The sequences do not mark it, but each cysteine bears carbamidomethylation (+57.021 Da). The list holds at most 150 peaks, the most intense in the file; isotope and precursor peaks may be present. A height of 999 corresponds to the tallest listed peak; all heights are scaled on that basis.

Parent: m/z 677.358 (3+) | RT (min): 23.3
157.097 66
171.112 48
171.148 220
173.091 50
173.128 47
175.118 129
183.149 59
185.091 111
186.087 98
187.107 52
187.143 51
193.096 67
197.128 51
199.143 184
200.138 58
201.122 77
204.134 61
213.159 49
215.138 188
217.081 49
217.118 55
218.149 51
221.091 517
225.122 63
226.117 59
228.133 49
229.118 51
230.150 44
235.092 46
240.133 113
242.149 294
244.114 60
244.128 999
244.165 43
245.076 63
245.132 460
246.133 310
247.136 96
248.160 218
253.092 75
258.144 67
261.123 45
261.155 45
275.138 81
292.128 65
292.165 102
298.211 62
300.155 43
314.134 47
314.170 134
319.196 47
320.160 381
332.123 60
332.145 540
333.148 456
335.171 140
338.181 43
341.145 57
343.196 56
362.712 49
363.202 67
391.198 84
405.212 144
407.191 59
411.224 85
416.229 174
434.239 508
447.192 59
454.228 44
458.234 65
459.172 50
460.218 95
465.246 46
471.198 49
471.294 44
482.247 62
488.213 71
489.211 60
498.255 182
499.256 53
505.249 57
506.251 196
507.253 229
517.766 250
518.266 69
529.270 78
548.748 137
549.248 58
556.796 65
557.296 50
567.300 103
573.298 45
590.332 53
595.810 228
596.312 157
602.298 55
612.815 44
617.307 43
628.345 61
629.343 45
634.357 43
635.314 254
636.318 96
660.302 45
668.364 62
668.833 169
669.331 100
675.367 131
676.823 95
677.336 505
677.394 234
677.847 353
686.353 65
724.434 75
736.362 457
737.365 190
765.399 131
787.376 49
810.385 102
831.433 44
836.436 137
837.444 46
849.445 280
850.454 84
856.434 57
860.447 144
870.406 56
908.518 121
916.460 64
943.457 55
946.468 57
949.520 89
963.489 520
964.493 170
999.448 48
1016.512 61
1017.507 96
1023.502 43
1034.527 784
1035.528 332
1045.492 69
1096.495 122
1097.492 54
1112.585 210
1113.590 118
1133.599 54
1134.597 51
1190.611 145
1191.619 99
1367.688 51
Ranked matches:
1. VVVLHDKDTYGQGLADATK (probable, 90%)
Modified residues: none
Formula: C89H144N24O30
Monoisotopic mass: 2029.0480 Da
Intensity explained: 12%
Backbone bonds with an ion: 9 of 18
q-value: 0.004
Precursor neutral mass: 2029.052 Da
What each peak is:
| m/z | ion |
|---|---|
| 171.15 | a2 |
| 199.14 | b2 |
| 230.15 | y2-H2O |
| 244.13 | y5-H2O^2+ |
| 248.16 | y2 |
| 298.21 | b3 |
| 319.20 | y3 |
| 675.37 | y7 |
| 810.39 | y15^2+ |
| 856.43 | b16^2+ |
| 860.45 | y9 |
| 916.46 | y17^2+ |
| 1023.50 | y10 |
| 1367.69 | y13 |

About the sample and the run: The peptides result from digestion with trypsin. Fragmentation: HCD; instrument: Orbitrap Fusion Lumos.